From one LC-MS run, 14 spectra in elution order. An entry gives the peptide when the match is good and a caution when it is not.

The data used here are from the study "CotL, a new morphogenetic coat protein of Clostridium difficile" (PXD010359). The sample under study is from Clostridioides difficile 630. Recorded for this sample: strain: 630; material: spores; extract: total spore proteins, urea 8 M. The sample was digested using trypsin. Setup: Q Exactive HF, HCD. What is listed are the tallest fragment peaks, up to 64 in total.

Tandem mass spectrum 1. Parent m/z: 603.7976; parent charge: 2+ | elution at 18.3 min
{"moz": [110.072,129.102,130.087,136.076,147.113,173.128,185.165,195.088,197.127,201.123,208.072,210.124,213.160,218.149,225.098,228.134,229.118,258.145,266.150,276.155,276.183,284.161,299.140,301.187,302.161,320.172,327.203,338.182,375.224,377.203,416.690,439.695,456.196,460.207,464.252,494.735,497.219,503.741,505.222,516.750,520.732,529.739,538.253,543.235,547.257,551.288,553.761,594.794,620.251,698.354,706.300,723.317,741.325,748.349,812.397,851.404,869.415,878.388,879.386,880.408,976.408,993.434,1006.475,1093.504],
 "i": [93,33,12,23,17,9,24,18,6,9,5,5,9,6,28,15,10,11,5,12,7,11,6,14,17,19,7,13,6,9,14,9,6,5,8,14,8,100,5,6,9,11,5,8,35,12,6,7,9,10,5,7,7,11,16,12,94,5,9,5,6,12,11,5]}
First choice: VLNMKDDNEK via the M+1 peak
P(correct): 0.99
Runners-up: -
PTMs: none
Intensity explained: 20%
Taxon: Clostridioides difficile
Residues whose order the peaks leave open: D7-N8
Fragment assignments:
129.102 y1-H2O
130.087 y1-NH3
147.113 y1
185.165 a2
213.160 b2
258.145 y2-H2O
276.155 y2
327.203 b3
497.219 y8++
505.222 y4
553.761 y9++
620.251 y5
748.349 y6
879.386 y7
976.408 y8-NH3
993.434 y8

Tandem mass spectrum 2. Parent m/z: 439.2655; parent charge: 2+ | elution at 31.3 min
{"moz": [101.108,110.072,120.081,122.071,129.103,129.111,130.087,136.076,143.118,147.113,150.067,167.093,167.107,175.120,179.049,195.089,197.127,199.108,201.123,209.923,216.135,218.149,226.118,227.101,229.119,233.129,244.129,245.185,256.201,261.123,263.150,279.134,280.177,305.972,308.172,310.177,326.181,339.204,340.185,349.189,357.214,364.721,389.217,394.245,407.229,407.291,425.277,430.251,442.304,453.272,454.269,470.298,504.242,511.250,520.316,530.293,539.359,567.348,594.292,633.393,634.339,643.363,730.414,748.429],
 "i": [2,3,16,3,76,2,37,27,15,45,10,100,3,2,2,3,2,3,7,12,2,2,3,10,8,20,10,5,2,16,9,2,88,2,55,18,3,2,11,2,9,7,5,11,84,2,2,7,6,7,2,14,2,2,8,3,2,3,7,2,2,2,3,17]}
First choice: KDIIPYK via the M+1 peak
P(correct): 0.99
Runners-up: -
PTMs: none
Intensity explained: 48%
Taxon: Clostridioides difficile
Residues whose order the peaks leave open: none
Fragment assignments:
101.108 a1
129.103 y1-H2O
130.087 y1-NH3
136.076 Y immonium
147.113 y1
216.135 a2
226.118 b2-H2O
227.101 b2-NH3
244.129 b2
310.177 y2
339.204 b3-H2O
340.185 b3-NH3
357.214 b3
389.217 y3-H2O
407.229 y3
430.251 parent-NH3++
442.304 a4
453.272 b4-NH3
470.298 b4
520.316 y4
539.359 a5
567.348 b5
633.393 y5
730.414 b6
748.429 y6

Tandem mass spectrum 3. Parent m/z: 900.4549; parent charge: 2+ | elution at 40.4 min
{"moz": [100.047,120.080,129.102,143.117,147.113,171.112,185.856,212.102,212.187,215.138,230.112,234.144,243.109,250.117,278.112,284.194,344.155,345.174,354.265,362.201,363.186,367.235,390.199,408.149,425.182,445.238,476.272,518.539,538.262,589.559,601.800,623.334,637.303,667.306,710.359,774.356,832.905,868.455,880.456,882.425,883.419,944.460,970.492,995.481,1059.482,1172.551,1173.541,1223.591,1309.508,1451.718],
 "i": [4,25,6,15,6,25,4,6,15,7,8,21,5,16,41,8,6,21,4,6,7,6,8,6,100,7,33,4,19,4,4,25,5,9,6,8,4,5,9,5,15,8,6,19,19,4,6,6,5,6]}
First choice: AVITQNIDGLHQM(+15.99)AGSK via the M+1 peak
P(correct): 0.35
Runners-up: AVITQN(+0.98)IDGLHQM(+15.99)AGSK, 0.35; AVITQ(+0.98)NIDGLHQM(+15.99)AGSK, 0.20
Either deamidation, or the instrument picked a heavier isotope.
Taxon: Clostridioides difficile
Fragment assignments (first sequence):
129.102 y1-H2O
143.117 a2
147.113 y1
171.112 b2
234.144 y2
284.194 b3
344.155 internal TQN
345.174 y4-NH3
362.201 y4
367.235 b4-H2O
445.238 y5-CH4SO
637.303 y6
710.359 b13-H2O++
774.356 y7
880.456 y9-CH4SO
944.460 y9
995.481 y10-CH4SO
1059.482 y10
1172.551 y11
1451.718 y14-CH4SO

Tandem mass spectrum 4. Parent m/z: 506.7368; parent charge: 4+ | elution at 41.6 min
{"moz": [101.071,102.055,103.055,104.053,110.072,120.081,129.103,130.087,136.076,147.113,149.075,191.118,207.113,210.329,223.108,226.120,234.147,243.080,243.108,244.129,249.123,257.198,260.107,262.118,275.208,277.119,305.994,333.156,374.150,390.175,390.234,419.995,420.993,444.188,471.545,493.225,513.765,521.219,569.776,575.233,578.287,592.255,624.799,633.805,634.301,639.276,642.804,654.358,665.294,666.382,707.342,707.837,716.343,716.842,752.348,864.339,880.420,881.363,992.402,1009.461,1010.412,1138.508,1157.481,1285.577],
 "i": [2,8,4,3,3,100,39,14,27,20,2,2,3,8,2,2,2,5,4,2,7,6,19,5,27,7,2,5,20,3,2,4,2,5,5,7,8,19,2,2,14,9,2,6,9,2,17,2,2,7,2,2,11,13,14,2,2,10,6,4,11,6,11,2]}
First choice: MQNFAFEESYRETDKK via the M+1 peak
P(correct): 0.99
Runners-up: -
PTMs: none
Intensity explained: 77%
Taxon: Clostridioides difficile
Residues whose order the peaks leave open: M1-Q2, S9-T13
Fragment assignments:
101.071 Q immonium
102.055 E immonium
104.053 M immonium
120.081 F immonium
129.103 y1-H2O
130.087 y1-NH3
136.076 Y immonium
147.113 y1
243.080 b2-NH3
243.108 internal QN
244.129 internal DK
249.123 internal FE-CO
257.198 y2-H2O
260.107 b2
262.118 internal NF
275.208 y2
277.119 internal FE
333.156 internal NFA
374.150 b3
390.175 internal QNF
390.234 y3
493.225 a4
513.765 y8++
521.219 b4
569.776 y9-NH3++
575.233 b5-NH3
578.287 y9++
592.255 b5
633.805 y10-H2O++
634.301 y10-NH3++
642.804 y10++
707.342 y11-H2O++
716.343 y11++
716.842 y11++ iso1

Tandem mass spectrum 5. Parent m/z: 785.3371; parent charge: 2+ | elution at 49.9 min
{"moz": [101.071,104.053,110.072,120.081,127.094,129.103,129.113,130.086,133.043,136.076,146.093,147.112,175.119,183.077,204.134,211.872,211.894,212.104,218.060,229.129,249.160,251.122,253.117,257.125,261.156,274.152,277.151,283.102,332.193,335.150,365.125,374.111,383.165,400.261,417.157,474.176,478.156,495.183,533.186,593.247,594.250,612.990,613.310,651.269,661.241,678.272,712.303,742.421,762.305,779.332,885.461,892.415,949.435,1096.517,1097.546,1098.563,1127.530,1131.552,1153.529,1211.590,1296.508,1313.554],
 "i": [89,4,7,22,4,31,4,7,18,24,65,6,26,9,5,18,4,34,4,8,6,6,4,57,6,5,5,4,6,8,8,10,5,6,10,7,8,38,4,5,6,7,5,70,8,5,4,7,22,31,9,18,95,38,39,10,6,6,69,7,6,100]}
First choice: (+57.02)-AQC(+57.02)GFGLQGVC(+57.02)C(+57.02)R
P(correct): 0.70
Runners-up: -
Fragment assignments:
101.071 a1
120.081 F immonium
129.113 R immonium
133.043 C(cam) immonium
175.119 y1
218.060 internal C(+57.02)G
229.129 a2
257.125 b2
335.150 y2
365.125 internal C(+57.02)GF
417.157 b3
474.176 b4
478.156 y3-NH3
495.183 y3
594.250 y4
651.269 y5
661.241 b6-NH3
678.272 b6
762.305 y6-NH3
779.332 y6
892.415 y7
949.435 y8
1096.517 y9
1153.529 y10
1313.554 y11

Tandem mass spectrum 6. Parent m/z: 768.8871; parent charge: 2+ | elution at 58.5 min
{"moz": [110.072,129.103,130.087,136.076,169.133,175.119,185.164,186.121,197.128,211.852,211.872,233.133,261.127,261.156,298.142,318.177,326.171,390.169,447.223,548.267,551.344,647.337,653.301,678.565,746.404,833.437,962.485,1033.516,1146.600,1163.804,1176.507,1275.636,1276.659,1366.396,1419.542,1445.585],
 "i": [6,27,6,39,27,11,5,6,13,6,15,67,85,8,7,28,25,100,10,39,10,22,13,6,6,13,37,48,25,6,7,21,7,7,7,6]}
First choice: M(+15.99)LEIAESVVTEGGGK via the M+1 peak
P(correct): 0.99
Runners-up: -
PTMs: oxidation on M1
Intensity explained: 72%
Taxon: Clostridioides difficile
Residues whose order the peaks leave open: M1-L2, G13-K15
Fragment assignments:
129.103 y1-H2O
130.087 y1-NH3
197.128 b2-CH4SO
233.133 a2
261.127 b2
261.156 y3
318.177 y4
326.171 b3-CH4SO
390.169 b3
447.223 y5
548.267 y6
647.337 y7
746.404 y8
833.437 y9
962.485 y10
1033.516 y11
1146.600 y12

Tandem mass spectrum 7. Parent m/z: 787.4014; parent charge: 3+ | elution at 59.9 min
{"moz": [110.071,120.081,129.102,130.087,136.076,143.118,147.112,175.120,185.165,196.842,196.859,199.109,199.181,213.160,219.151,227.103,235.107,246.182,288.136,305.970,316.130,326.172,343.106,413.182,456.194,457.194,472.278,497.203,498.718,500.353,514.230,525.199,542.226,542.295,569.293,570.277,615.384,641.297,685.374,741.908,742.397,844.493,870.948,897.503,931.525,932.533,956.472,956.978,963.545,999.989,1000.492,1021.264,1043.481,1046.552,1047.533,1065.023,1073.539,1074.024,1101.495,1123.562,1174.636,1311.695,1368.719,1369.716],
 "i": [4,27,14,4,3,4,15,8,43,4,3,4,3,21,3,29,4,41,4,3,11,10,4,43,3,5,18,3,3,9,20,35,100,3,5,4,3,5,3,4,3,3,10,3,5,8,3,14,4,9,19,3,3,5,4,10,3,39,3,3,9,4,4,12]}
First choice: IVFSGDEEIGHKDSTGADVILR via the M+2 peak
P(correct): 0.99
Runners-up: -
PTMs: none
Intensity explained: 31%
Taxon: Clostridioides difficile
Residues whose order the peaks leave open: I1-V2, G5-I9, T15-A17, V19-L21
Fragment assignments:
110.071 H immonium
120.081 F immonium
175.120 y1
185.165 a2
213.160 b2
500.353 y4
615.384 y5
844.493 y8
931.525 y9
932.533 y9 iso1
956.472 y18++
956.978 y18++ iso1
999.989 y19++
1000.492 y19++ iso1
1046.552 y10
1065.023 y20-NH3++
1073.539 y20++
1174.636 y11
1311.695 y12
1368.719 y13
1369.716 y13 iso1

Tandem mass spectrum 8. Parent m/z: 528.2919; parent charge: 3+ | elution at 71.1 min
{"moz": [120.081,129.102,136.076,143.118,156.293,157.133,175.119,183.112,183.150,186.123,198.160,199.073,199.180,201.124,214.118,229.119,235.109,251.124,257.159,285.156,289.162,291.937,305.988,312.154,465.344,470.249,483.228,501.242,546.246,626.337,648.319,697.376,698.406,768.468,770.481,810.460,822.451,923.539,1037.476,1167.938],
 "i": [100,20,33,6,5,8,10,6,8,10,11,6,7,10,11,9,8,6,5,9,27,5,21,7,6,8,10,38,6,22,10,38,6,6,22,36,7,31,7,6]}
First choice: IDTDTIILAVGHSAR via the M+1 peak
P(correct): 0.99
Runners-up: -
PTMs: none
Intensity explained: 29%
Taxon: Clostridioides difficile
Residues whose order the peaks leave open: I1-D2, T3-T5, V10-G11, H12-A14
Fragment assignments:
175.119 y1
201.124 a2
229.119 b2
312.154 b3-H2O
470.249 y4
546.246 b5
626.337 y6
697.376 y7
810.460 y8
923.539 y9

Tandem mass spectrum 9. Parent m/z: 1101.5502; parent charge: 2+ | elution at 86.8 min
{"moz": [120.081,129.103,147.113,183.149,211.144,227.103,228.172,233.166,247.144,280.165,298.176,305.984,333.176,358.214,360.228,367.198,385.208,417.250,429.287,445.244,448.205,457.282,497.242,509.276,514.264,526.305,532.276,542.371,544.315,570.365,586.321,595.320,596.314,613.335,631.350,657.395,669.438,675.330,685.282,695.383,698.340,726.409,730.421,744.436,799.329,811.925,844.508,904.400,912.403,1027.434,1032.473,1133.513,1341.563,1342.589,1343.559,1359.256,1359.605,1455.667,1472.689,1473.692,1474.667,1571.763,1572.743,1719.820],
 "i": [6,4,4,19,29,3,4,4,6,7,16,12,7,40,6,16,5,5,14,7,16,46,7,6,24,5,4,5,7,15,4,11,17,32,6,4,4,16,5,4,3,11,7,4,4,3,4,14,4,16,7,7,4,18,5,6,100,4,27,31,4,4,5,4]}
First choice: VSSPLFVLPETGANDNLN(+0.98)GEK
P(correct): 0.99
Runners-up: -
PTMs: deamidation on N18
Intensity explained: 60%
Taxon: Clostridioides difficile
Residues whose order the peaks leave open: V1-F6, P9-E10, G12-A13, N14-D15, N16-L17, G19-E20
Fragment assignments:
120.081 F immonium
129.103 y1-H2O
147.113 y1
280.165 internal SPL-H2O
298.176 internal SPL
333.176 y3
358.214 internal PLF
360.228 internal LFV
385.208 internal SSPL
445.244 internal SPLF
448.205 y4
457.282 internal PLFV
570.365 internal PLFVL
613.335 b6-H2O
631.350 b6
675.330 y6
730.421 b7
904.400 y8
1032.473 y10
1133.513 y11
1342.589 y13-NH3
1359.605 y13
1455.667 y14-NH3
1472.689 y14
1473.692 y14 iso1
1571.763 y15

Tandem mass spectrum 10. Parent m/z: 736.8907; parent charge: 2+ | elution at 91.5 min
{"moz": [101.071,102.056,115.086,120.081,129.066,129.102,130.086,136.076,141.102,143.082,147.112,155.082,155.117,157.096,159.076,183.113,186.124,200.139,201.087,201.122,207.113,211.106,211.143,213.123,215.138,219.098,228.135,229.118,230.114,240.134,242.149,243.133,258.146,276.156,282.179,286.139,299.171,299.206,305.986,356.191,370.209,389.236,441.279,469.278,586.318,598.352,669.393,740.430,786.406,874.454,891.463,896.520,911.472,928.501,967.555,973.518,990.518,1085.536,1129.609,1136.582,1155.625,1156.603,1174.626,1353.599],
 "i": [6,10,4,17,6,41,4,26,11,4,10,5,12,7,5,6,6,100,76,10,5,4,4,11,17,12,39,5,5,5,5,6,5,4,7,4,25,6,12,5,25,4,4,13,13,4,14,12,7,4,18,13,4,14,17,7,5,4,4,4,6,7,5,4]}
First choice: NIAAVLK(+57.02)EAMGVEA
P(correct): 0.60
Runners-up: NIAAVLKE(+57.02)AMGVEA, 0.15
The peaks do not settle the modification site.
Fragment assignments (first sequence):
102.056 E immonium
115.086 internal AA-CO
129.102 internal GV-CO
143.082 internal AA
157.096 internal GV
200.139 a2
201.087 y2-H2O
201.122 internal VE-CO
211.106 b2-NH3
219.098 y2
228.135 b2
229.118 internal VE
242.149 internal AAV
286.139 internal GVE
299.171 b3
299.206 internal LK(+57.02)
370.209 b4
441.279 a5
469.278 b5
896.520 b8
967.555 b9
1155.625 b11
1156.603 y11-H2O
1174.626 y11

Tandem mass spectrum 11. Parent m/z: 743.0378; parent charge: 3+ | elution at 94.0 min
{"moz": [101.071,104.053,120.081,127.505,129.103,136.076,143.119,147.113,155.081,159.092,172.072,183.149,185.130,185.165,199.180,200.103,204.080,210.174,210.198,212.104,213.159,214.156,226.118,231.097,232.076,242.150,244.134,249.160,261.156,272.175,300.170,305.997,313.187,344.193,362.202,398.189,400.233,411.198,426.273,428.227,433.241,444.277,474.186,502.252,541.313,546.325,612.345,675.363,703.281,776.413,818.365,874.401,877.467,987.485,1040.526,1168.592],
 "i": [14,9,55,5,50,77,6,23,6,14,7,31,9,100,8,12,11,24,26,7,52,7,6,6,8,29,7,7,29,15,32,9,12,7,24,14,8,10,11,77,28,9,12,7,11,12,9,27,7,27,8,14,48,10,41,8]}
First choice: VIMGGPMMGIAQYTTEIATNK via the M+1 peak
P(correct): 0.99
Runners-up: -
PTMs: none
Intensity explained: 60%
Taxon: Clostridioides difficile
Residues whose order the peaks leave open: V1-I2, M3-G9
Fragment assignments:
101.071 Q immonium
104.053 M immonium
129.103 y1-H2O
136.076 Y immonium
147.113 y1
155.081 internal GP
185.130 internal IA
185.165 a2
200.103 internal AQ
212.104 internal GGP
213.159 b2
231.097 internal TE
242.150 internal GIA
261.156 y2
313.187 internal IAQ
344.193 y3-H2O
362.202 y3
433.241 y4
546.325 y5
675.363 y6
776.413 y7
874.401 b9
877.467 y8
987.485 b10
1040.526 y9
1168.592 y10

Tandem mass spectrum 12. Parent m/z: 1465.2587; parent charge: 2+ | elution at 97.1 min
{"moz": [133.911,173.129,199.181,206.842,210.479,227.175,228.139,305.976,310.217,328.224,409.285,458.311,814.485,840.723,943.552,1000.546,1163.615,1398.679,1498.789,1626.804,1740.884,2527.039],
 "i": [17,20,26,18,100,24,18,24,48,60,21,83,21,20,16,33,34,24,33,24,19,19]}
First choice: IITVSPTYANEIQTSFYGEQLDGLLR via the M+1 peak
P(correct): 0.85
Runners-up: -
PTMs: none
Intensity explained: 53%
Taxon: Clostridioides difficile
Residues whose order the peaks leave open: V4-I12, Q13-F16, G18-E19, Q20-D22, G23-R26
Fragment assignments:
199.181 a2
227.175 b2
310.217 b3-H2O
328.224 b3
409.285 b4-H2O
458.311 y4
814.485 y7
1000.546 y9
1163.615 y10
1626.804 y14

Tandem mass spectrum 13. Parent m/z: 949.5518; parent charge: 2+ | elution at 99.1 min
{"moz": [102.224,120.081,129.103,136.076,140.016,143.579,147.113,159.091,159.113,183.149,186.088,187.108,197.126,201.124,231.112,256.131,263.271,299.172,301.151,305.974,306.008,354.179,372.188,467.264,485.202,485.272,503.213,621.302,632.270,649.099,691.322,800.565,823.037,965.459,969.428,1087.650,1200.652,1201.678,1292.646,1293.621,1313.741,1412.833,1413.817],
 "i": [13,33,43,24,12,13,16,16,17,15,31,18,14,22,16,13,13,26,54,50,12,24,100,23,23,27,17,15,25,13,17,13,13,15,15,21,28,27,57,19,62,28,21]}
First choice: SVNALVLNDVWGQLLKK via the M+1 peak
P(correct): 0.90
Runners-up: -
PTMs: none
Intensity explained: 42%
Taxon: Clostridioides difficile
Residues whose order the peaks leave open: S1-V2, L7-K16
Fragment assignments:
129.103 y1-H2O
147.113 y1
159.091 W immonium
159.113 a2
187.108 b2
299.172 internal NAL
301.151 b3
354.179 b4-H2O
372.188 b4
467.264 b5-H2O
485.272 b5
1313.741 y11
1412.833 y12

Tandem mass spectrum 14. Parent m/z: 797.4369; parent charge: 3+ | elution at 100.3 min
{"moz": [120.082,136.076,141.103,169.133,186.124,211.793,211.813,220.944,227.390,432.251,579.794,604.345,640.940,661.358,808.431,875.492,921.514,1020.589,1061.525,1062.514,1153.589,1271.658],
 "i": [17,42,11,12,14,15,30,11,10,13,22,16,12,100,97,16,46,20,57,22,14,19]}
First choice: AAYEAIK(+57.02)AADPIVVLFGATSIGR
P(correct): 0.15
Runners-up: (+57.02)-AAYEAIKAADPIVVLFGATSIGR, 0.10
The peaks do not settle the modification site.
Fragment assignments (first sequence):
120.082 F immonium
136.076 Y immonium
432.251 y4
579.794 b11++
604.345 y6
661.358 y7
808.431 y8
921.514 y9
1020.589 y10
1061.525 b10
1271.658 b12